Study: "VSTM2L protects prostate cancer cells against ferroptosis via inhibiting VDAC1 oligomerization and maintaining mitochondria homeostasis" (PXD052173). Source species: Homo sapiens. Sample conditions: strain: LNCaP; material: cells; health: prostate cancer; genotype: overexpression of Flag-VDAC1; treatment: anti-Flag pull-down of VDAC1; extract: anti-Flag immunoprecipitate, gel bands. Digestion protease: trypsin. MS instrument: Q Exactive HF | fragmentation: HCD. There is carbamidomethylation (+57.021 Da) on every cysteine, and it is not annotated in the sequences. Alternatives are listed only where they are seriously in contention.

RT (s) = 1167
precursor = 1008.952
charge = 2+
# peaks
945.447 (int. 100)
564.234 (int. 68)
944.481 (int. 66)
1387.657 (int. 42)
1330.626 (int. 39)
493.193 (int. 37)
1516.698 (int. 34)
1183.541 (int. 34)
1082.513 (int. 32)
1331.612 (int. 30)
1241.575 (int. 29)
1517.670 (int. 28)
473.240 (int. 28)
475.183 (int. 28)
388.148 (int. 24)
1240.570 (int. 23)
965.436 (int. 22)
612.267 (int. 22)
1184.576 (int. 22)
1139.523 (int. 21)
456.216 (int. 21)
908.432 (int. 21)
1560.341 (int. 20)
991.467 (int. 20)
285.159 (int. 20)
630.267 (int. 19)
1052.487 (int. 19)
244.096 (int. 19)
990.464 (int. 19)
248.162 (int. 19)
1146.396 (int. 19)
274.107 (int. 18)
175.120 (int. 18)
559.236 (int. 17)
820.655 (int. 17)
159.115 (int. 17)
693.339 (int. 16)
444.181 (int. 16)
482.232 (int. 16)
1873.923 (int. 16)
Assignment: not identified
Measured neutral mass: 2015.889 Da